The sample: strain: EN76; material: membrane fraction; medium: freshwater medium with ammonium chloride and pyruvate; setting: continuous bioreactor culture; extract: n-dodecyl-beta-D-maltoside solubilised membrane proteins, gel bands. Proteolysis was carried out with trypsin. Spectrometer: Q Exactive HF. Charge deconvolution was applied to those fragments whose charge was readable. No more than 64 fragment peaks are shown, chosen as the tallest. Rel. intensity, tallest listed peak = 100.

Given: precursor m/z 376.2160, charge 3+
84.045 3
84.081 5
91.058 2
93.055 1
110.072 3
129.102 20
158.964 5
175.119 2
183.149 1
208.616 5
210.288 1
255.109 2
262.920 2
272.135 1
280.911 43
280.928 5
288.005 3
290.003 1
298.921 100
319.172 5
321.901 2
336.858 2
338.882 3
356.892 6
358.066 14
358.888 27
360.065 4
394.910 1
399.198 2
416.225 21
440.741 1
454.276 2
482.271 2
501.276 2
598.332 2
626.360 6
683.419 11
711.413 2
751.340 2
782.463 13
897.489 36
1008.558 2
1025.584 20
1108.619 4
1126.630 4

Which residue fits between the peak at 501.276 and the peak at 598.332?
The distance between the peaks is 97.056, which fits the residue mass of proline (P), 97.053.

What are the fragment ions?
175.119 [y1 +R], 319.172 [y3 +SG], 416.225 [y4 +P], 208.616 [y4^2+], 626.360 [y6 +PI], 782.463 [y7 +R], 897.489 [y8 +D], 1025.584 [y9 +K], 501.276 [b4], 598.332 [b5 +P], 711.413 [b6 +I], 399.198 [y4-17], 1008.558 [y9-17], 683.419 [a6], 1126.630 [prec], 482.271 [int DRPI], 84.081 [Imm-K-17]

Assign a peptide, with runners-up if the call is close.
TKDRPIPSGR (99%)

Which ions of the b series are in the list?
b4, b5 and b6.

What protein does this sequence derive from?
Protoheme IX farnesyltransferase (ctaB-2, A0A060HUC0), residues 66 to 75.

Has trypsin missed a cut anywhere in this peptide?
The missed-cleavage count is 1, with no cut after K2.